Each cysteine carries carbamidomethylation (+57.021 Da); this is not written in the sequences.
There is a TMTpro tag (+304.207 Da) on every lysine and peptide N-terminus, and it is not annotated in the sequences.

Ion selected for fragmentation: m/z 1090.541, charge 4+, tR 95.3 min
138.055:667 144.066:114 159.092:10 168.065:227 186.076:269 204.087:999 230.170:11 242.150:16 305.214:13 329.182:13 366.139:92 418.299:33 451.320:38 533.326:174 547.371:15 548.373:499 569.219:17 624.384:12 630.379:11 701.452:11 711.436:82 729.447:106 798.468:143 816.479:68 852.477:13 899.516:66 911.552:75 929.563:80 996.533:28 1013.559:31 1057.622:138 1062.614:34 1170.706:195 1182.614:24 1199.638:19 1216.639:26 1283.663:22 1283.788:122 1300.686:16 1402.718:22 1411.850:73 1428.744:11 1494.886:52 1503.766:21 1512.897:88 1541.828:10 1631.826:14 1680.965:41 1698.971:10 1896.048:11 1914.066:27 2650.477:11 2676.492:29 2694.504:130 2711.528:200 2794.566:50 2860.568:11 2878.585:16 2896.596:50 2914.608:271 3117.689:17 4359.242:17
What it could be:
1) LDPVSLQILQTWNTSYPK, glycosylated (about 1648 Da of glycan, composition uncertain) (0.90)
Measured neutral mass: 4358.135 Da
Annotation:
* 138.055 = oxonium HexNAc fragment
* 144.066 = oxonium HexNAc fragment
* 159.092 = imm. W
* 168.065 = oxonium HexNAc-2H2O
* 186.076 = oxonium HexNAc-H2O
* 204.087 = oxonium HexNAc
* 242.150 = internal LQ
* 305.214 = cleaved tag
* 329.182 = internal SLQ
* 366.139 = oxonium HexHexNAc
* 418.299 = b(1)
* 451.320 = y(1)
* 533.326 = b(2)
* 548.373 = y(2)
* 630.379 = b(3)
* 701.452 = a(4)
* 711.436 = y(3)
* 729.447 = b(4)
* 798.468 = y(4)
* 816.479 = b(5)
* 899.516 = y(5)
* 911.552 = b(6)-H2O
* 929.563 = b(6)
* 996.533 = y(6)-NH3
* 1013.559 = y(6)
* 1057.622 = b(7)
* 1170.706 = b(8)
* 1182.614 = y(7)-NH3
* 1199.638 = y(7)
* 1283.663 = y(8)-NH3
* 1283.788 = b(9)
* 1300.686 = y(8)
* 1411.850 = b(10)
* 1428.744 = y(9)
* 1494.886 = b(11)-H2O
* 1512.897 = b(11)
* 1541.828 = y(10)
* 1680.965 = b(12)-H2O
* 1698.971 = b(12)
* 1896.048 = y(13)
* 1914.066 = b(14)
* 2711.528 = Y0
* 2914.608 = Y1
* 3117.689 = Y2

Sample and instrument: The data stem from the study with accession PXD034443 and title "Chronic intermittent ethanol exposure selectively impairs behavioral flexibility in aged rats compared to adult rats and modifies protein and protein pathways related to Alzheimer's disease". Derived from Rattus norvegicus. Conditions of this sample: material: hippocampus; time: aged (70 weeks old at start); tmt mix: ethanol gavage and water gavage rats; fraction: 15. Digestion protease: trypsin. Instrument used: Q Exactive HF.